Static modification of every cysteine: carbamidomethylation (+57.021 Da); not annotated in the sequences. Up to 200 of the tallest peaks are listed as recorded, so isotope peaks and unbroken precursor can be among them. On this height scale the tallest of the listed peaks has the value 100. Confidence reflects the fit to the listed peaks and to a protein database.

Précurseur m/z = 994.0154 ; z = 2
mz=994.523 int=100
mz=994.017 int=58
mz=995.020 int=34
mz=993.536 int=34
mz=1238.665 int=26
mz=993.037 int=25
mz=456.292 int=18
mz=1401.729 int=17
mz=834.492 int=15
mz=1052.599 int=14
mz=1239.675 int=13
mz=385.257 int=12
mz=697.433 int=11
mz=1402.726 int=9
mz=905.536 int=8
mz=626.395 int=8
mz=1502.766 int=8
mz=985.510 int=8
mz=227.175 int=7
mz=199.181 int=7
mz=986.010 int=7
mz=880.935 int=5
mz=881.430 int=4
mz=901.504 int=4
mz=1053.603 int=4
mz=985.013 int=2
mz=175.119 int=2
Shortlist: {"ILEETYGEFAHAAVAPLR": "very high, 99%"}
Monoisotopic mass: 1986.0211 Da; Mass error: -2.4 ppm; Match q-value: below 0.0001; Species: Pseudomonas putida; Neutral mass: 1986.016 Da; Stretches of unproven order: G7-E8, A13-V14, P16-L17
Fragment assignments:
994.523 → prec 2+ M+1
994.017 → prec 2+
995.020 → prec 2+ M+2
1238.665 → y(12)
456.292 → y(4)
1401.729 → y(13)
834.492 → y(8)
1052.599 → y(10)
1239.675 → y(12) M+1
385.257 → y(3)
697.433 → y(7)
1402.726 → y(13) M+1
905.536 → y(9)
626.395 → y(6)
1502.766 → y(14)
985.510 → prec-NH3 2+
227.175 → b(2)
199.181 → a(2)
986.010 → prec-NH3 2+ M+1
880.935 → y(16) 2+
881.430 → y(16) 2+ M+1
1053.603 → y(10) M+1
985.013 → prec-H2O 2+
175.119 → y(1)

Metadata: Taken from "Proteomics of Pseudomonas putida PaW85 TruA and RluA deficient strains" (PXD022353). This one is from Pseudomonas putida KT2440. Recorded for this sample: strain: PaW85 (KT2440 isogenic); material: whole cells; genotype: wild type; medium: M9 glucose + casamino acids; time: mid-log phase. Protease for the digest: trypsin. Acquisition was done on LTQ Orbitrap XL.